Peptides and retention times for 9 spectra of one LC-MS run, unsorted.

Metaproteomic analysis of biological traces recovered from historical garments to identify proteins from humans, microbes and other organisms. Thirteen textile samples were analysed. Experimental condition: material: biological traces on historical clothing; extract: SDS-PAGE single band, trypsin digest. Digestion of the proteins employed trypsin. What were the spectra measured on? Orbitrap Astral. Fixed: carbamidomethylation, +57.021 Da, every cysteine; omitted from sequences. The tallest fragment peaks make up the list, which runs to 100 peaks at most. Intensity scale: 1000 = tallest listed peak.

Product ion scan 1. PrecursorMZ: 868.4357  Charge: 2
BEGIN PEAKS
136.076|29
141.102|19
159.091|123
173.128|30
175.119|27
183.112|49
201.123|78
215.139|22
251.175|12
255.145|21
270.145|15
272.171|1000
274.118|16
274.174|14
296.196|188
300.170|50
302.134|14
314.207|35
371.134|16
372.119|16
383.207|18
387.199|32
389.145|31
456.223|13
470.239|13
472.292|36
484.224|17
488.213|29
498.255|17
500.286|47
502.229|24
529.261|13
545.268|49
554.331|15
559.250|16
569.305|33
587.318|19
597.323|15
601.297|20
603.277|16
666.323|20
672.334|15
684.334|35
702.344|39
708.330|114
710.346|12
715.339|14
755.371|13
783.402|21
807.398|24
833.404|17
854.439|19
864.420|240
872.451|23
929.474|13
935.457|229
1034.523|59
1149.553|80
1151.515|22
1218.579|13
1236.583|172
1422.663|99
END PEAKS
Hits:
1. VTIWSDVAGVYSADPR, probability 99%
Identified fragments: {"272.17": "y_2", "864.42": "y_8", "935.46": "y_9", "296.20": "b_3-18", "1236.58": "y_12", "159.09": "imm(W)", "708.33": "y_6", "1422.66": "y_13", "1149.55": "y_11", "201.12": "b_2", "1034.52": "y_10", "300.17": "int IW", "183.11": "b_2-18", "545.27": "y_5", "500.29": "b_4", "702.34": "b_6", "472.29": "a_4", "314.21": "b_3", "684.33": "b_6-18", "569.31": "b_5-18", "387.20": "y_3", "389.15": "int WSD", "173.13": "a_2", "136.08": "imm(Y)", "488.21": "int WSDV", "175.12": "y_1", "502.23": "int IWSD", "807.40": "y_7", "872.45": "b_8", "215.14": "int TI", "783.40": "b_7-18", "255.15": "y_2-17", "587.32": "b_5", "854.44": "b_8-18", "274.12": "int WS", "371.13": "int WSD-18", "302.13": "int SDV", "929.47": "b_9", "1218.58": "y_12-18"}
tR = 29.5 min

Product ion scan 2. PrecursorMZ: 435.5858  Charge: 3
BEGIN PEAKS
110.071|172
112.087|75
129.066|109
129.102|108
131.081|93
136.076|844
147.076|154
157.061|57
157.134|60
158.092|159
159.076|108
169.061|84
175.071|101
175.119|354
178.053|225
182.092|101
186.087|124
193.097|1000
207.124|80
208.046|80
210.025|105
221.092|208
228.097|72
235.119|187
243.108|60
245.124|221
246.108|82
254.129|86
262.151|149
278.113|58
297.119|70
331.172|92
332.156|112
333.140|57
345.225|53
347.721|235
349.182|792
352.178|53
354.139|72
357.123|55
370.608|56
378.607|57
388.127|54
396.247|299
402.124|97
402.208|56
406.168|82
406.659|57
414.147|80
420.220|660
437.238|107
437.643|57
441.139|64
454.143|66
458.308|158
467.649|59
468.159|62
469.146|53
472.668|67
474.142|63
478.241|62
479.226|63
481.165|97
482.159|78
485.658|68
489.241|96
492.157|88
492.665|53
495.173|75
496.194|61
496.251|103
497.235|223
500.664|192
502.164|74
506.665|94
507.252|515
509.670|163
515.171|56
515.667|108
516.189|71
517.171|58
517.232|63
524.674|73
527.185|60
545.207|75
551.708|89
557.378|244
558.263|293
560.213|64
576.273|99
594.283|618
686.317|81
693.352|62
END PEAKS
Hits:
1. QAAKDPHVLAVR, probability 99%
Identified fragments: {"594.28": "b_6-17", "175.12": "y_1", "396.25": "y_7^2+", "557.38": "y_5", "347.72": "y_6^2+", "497.24": "b_5-17", "110.07": "imm(H)", "158.09": "y_1-17", "458.31": "y_4", "496.25": "b_5-18", "182.09": "b_2-18", "112.09": "imm(R-17)", "478.24": "int KDPH", "345.23": "y_3"}
tR = 13.8 min

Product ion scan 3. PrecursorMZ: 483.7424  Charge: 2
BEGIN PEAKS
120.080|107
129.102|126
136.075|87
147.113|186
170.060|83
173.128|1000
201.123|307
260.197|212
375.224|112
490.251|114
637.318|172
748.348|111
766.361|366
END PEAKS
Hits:
1. SLEFDDIK, probability 99%
Identified fragments: {"173.13": "a_2", "766.36": "y_6", "201.12": "b_2", "260.20": "y_2", "147.11": "y_1", "637.32": "y_5", "129.10": "y_1-18", "490.25": "y_4", "375.22": "y_3", "748.35": "y_6-18", "120.08": "imm(F)"}
tR = 22.1 min

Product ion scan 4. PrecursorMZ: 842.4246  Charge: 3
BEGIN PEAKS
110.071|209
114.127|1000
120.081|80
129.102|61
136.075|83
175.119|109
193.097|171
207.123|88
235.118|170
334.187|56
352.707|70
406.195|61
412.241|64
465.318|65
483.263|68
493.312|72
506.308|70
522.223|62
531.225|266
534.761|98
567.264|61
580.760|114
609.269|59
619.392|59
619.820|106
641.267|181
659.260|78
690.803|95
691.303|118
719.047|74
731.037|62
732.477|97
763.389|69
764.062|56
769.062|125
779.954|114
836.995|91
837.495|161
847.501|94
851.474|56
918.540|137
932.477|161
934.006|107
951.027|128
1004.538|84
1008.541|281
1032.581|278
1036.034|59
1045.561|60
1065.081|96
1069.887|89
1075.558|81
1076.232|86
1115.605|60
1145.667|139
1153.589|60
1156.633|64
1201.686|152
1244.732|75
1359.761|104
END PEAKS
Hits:
1. GYPHGM(ox)PTTHADVINADLLAFIR, probability 99%
Identified fragments: {"1032.58": "y_9", "110.07": "imm(H)", "641.27": "b_12^2+", "193.10": "a_2", "1145.67": "y_10", "918.54": "y_8", "769.06": "y_21^3+", "691.30": "b_13^2+ 13C", "175.12": "y_1", "934.01": "y_17^2+", "1359.76": "y_12", "732.48": "y_6", "690.80": "b_13^2+", "847.50": "y_7", "136.08": "imm(Y)", "120.08": "imm(F)", "659.26": "b_6", "1244.73": "y_11", "506.31": "y_4", "619.39": "y_5", "1036.03": "y_19^2+"}
tR = 31.0 min

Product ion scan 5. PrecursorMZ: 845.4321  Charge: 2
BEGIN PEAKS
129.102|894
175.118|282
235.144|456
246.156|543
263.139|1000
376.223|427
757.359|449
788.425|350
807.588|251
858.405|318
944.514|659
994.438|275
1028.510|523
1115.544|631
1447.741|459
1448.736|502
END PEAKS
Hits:
1. VYLAQSGLTGANGPDAR, probability 99%
Identified fragments: {"263.14": "b_2", "1115.54": "y_12", "246.16": "y_2", "1028.51": "y_11", "235.14": "a_2", "757.36": "y_8", "376.22": "b_3", "858.41": "y_9", "175.12": "y_1"}
tR = 20.9 min

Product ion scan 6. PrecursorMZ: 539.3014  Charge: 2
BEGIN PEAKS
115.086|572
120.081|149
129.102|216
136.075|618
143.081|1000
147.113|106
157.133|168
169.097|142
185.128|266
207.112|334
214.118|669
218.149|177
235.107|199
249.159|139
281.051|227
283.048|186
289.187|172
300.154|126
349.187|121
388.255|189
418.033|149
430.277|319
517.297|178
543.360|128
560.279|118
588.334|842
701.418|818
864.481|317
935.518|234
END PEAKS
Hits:
1. AAAYIAEVAAK, probability 99%
Identified fragments: {"143.08": "b_2", "588.33": "y_6", "701.42": "y_7", "214.12": "b_3", "136.08": "imm(Y)", "115.09": "a_2", "207.11": "int AY-28", "864.48": "y_8", "185.13": "int IA", "935.52": "y_9", "129.10": "y_1-18", "235.11": "int AY", "388.26": "y_4", "517.30": "y_5", "218.15": "y_2", "289.19": "y_3", "157.13": "int IA-28", "300.15": "int AEV", "147.11": "y_1"}
tR = 19.8 min

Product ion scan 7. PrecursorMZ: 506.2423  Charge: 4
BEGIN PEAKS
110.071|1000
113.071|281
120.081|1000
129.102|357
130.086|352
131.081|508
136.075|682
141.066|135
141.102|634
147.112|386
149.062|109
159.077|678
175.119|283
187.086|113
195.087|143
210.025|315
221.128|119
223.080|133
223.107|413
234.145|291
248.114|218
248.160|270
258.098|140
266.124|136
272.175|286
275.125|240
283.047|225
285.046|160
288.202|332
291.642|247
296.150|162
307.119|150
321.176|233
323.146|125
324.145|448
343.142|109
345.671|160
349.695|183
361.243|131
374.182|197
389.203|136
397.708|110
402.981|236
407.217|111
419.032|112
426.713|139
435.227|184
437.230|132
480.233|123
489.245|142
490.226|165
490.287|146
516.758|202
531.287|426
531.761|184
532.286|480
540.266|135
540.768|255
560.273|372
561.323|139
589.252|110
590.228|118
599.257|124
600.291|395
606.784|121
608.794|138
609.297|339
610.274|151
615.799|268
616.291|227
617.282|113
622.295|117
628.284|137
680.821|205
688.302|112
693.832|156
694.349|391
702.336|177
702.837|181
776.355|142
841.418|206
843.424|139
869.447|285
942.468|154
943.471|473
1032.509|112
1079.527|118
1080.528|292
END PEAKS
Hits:
1. GTGAHGFFQSYGNHAELTK, probability 99%
Identified fragments: {"110.07": "imm(H)", "120.08": "imm(F)", "136.08": "imm(Y)", "159.08": "b_2", "131.08": "a_2", "600.29": "a_7", "147.11": "y_1", "560.27": "y_10^2+", "129.10": "y_1-18", "130.09": "y_1-17", "869.45": "y_8", "248.16": "y_2", "516.76": "y_9^2+", "435.23": "y_8^2+", "349.70": "y_6^2+", "610.27": "b_7-18", "490.29": "y_4", "561.32": "y_5", "426.71": "y_8-17^2+", "628.28": "b_7", "266.12": "int GAH", "141.07": "b_2-18", "361.24": "y_3", "323.15": "int NHA", "1032.51": "y_9", "397.71": "y_7-18^2+"}
tR = 20.3 min

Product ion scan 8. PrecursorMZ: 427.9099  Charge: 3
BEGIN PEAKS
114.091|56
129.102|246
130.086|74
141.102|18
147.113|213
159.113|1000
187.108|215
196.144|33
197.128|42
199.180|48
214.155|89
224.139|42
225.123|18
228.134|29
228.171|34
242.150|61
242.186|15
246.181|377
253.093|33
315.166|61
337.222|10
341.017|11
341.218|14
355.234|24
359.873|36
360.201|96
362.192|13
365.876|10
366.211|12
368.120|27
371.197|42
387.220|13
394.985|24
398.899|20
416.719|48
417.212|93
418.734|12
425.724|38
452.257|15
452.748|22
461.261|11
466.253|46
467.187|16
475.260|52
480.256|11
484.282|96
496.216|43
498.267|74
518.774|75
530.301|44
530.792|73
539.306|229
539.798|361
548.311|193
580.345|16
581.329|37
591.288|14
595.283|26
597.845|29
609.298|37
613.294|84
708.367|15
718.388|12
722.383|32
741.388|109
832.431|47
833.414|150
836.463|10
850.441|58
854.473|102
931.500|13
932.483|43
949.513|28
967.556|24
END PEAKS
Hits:
1. SVQLIKDHDVK, probability 99%
Identified fragments: {"159.11": "a_2", "246.18": "y_2", "539.80": "y_9-17^2+", "129.10": "y_1-18", "539.31": "y_9-18^2+", "187.11": "b_2", "147.11": "y_1", "548.31": "y_9^2+", "741.39": "y_6", "854.47": "y_7", "484.28": "y_8^2+", "214.16": "int QL-28", "613.29": "y_5", "518.77": "b_9^2+", "130.09": "y_1-17", "498.27": "y_4", "242.15": "int QL", "315.17": "b_3", "496.22": "int KDHD", "371.20": "y_6^2+", "228.17": "y_2-18", "253.09": "int DH", "597.85": "y_10^2+", "228.13": "int VQ", "368.12": "int DHD", "595.28": "y_5-18", "967.56": "y_8", "355.23": "int QLI", "452.75": "b_8-17^2+", "398.90": "y_10^3+", "467.19": "int DHDV", "452.26": "b_8-18^2+", "242.19": "int IK", "341.22": "int VQL", "362.19": "y_6-18^2+", "418.73": "y_7-18^2+", "366.21": "y_9^3+ 13C", "461.26": "b_8^2+", "480.26": "y_4-18", "365.88": "y_9^3+", "836.46": "y_7-18"}
tR = 14.5 min

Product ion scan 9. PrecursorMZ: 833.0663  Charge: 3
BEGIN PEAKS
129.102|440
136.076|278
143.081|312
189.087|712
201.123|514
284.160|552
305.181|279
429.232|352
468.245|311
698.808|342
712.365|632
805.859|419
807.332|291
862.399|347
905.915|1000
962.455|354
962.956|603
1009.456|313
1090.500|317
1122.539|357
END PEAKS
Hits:
1. STLGNTLSIDVCNLCHPFYTGK, probability 99%
Identified fragments: {"905.92": "y_15^2+", "189.09": "b_2", "712.37": "y_6", "962.96": "y_16^2+ 13C", "284.16": "b_3-18", "201.12": "int LS", "129.10": "y_1-18", "805.86": "y_13^2+", "1122.54": "y_9", "962.46": "y_16^2+", "429.23": "int LSID", "862.40": "y_14^2+", "698.81": "y_11^2+", "1009.46": "y_8", "468.25": "y_4", "305.18": "y_3", "136.08": "imm(Y)"}
tR = 30.3 min